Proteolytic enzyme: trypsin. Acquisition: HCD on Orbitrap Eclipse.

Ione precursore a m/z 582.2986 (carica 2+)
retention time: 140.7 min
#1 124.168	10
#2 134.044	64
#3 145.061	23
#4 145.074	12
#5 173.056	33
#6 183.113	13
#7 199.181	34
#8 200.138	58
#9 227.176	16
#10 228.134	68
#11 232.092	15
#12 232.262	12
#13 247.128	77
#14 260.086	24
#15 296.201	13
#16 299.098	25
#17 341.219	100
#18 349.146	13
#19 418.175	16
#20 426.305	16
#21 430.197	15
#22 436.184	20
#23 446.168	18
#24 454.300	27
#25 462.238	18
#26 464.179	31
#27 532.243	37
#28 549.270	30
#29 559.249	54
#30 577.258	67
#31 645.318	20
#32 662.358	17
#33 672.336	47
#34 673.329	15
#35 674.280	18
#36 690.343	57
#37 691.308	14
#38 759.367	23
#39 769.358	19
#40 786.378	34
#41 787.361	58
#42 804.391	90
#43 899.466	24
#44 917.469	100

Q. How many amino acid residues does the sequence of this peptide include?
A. 11 residues in total.

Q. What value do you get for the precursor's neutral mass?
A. Multiplying (m/z − 1.00728) by 2 gives a neutral mass of 1162.583 Da.

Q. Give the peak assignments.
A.
| m/z | ion |
|---|---|
| 134.044 | y1 |
| 247.128 | y2 |
| 173.056 | b2 |
| 260.086 | b3 |
| 464.179 | b5 |
| 577.258 | b6 |
| 690.343 | b7 |
| 804.391 | b8 |
| 917.469 | b9 |
| 299.098 | b4-H2O |
| 446.168 | b5-H2O |
| 559.249 | b6-H2O |
| 672.336 | b7-H2O |
| 786.378 | b8-H2O |
| 787.361 | b8-NH3 |
| 899.466 | b9-H2O |
| 145.061 | a2 |
| 232.092 | a3 |
| 436.184 | a5 |
| 199.181 | internal LI-CO |
| 200.138 | internal IN-CO |
| 227.176 | internal LI |
| 228.134 | internal IN |
| 341.219 | internal LIN |
| 349.146 | internal GSGF |
| 454.300 | internal LINL |

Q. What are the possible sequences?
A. DGSGFLINLID (prob. 0.99)

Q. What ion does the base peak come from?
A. It is b9 at m/z 917.469: the first 9 residues (DGSGFLINL), charge 1+.

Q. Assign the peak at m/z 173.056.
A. That peak, m/z 173.056, is b2: the first 2 residues (DG), charge 1+.

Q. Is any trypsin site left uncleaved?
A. None.